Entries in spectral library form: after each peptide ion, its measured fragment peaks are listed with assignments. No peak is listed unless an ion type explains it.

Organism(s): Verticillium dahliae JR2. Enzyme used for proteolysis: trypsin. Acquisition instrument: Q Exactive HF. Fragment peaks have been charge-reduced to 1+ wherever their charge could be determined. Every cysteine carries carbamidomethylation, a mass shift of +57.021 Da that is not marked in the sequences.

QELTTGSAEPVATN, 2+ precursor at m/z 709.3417
<pre>
102.0555 0.101 E immonium
133.0609 1.000 y1
145.0966 0.116 internal AT-CO
169.1335 0.407 internal PV-CO
173.0922 0.267 internal AT
197.1287 0.387 internal PV
201.0879 0.111 internal AE
215.1389 0.104 internal LT
216.0979 0.137 y2-H2O
217.0819 0.293 y2-NH3
230.1134 0.100 a2
234.1084 0.842 y2
258.1085 0.234 b2
268.1655 0.472 internal PVA
287.1351 0.360 y3-H2O
305.1454 0.273 y3
353.1813 0.087 b3-H2O
354.1671 0.093 b3-NH3
369.2132 0.241 internal PVAT
371.1931 0.184 b3
454.2309 0.110 b4-H2O
455.2131 0.146 b4-NH3
483.2573 0.280 y5-H2O
484.2437 0.112 y5-NH3
501.2678 0.675 y5
612.2979 0.107 b6-H2O
699.3314 0.080 b7-H2O
770.3677 0.204 b8-H2O
788.3756 0.072 b8
899.4110 0.478 b9-H2O
917.4227 0.522 b9
1014.4740 0.087 b10
1095.5232 0.075 b11-H2O
</pre>
Match confidence: 95%

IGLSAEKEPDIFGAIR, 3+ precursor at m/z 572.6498
<pre>
120.0811 0.164 F immonium
131.0814 0.018 internal SA-CO
143.1180 0.112 a2
159.0770 0.068 internal SA
171.1130 0.208 b2
173.1285 0.018 internal LS-CO
175.1193 0.144 y1
201.0880 0.029 internal AE
201.1230 0.041 internal LS
213.0874 0.067 internal PD
240.1342 0.202 internal EK-H2O
258.1441 0.113 internal EK
284.1988 0.029 b3
288.1190 0.040 internal SAE
288.2029 0.038 y2
311.1712 0.059 internal AEK-H2O
329.1831 0.052 internal AEK
359.2397 0.034 y3
369.1767 0.045 internal EKE-H2O
387.1881 0.052 internal EKE
416.2162 0.026 internal SAEK
416.2625 0.363 y4
458.2248 0.097 internal AEKE
563.3300 0.475 y5
673.3549 0.033 y12^2
676.4140 0.258 y6
716.8750 0.128 y13^2
791.4388 0.079 y7
810.4381 0.018 b8-H2O
828.4443 0.059 b8
888.4941 1.000 y8
1017.5362 0.306 y9
1040.5298 0.099 b10
1145.6324 0.119 y10
1274.6663 0.032 y11
1545.8370 0.026 y14
1584.8257 0.038 y15-H2O
1602.8481 0.275 y15
</pre>
Match confidence: 99%